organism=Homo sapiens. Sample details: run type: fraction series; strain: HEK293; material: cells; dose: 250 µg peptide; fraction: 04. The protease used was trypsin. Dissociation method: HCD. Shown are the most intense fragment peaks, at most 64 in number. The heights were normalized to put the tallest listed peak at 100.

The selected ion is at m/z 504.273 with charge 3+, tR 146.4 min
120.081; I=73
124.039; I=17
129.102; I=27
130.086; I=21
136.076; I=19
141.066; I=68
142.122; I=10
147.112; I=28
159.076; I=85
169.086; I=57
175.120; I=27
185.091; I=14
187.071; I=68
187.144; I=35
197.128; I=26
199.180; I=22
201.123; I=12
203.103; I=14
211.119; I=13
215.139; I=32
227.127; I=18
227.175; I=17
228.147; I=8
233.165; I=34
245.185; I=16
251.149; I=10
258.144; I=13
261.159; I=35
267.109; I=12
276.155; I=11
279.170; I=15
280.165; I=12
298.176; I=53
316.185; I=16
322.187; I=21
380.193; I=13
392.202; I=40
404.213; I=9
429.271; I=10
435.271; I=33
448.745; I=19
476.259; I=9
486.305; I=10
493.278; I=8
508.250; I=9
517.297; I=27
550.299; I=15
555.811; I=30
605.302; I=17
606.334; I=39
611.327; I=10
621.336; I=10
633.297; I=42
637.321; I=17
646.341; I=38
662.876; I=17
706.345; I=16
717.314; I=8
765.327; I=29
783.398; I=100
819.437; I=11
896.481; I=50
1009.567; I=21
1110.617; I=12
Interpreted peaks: y1 +K = 147.11 | y2 +E = 276.16 | y3 +Q = 404.21 | y4 +L = 517.30 | y5 +Q(+0.98) = 646.34 | y6 +H = 783.40 | y6²⁺ = 392.20 | y7 +I = 896.48 | y7²⁺ = 448.75 | y8 +L = 1009.57 | y9 +T = 1110.62 | y9²⁺ = 555.81 | y10²⁺ +T = 606.33 | y11²⁺ +L = 662.88 | b2 +GE = 187.07 | y1-H2O = 129.10 | y1-NH3 = 130.09 | y2-H2O = 258.14 | a2 = 159.08 | internal-LTT-H2O = 298.18 | internal-LTT = 316.19 | internal-IHQ(+0.98) = 380.19 | internal-LTTL = 429.27 | internal-LIHQ(+0.98) = 493.28 | internal-HQ(+0.98)LQ = 508.25
Putative IDs:
- GELTTLIHQ(+0.98)LQEK, 0.99
Modified residues: deamidation on Q9 | Protein match: Kinectin (KTN1, Q86UP2) | Protein positions: 325-337 | Taxon: Homo sapiens | Measured neutral mass: 1509.797 Da | Residues whose order the peaks leave open: G1-E2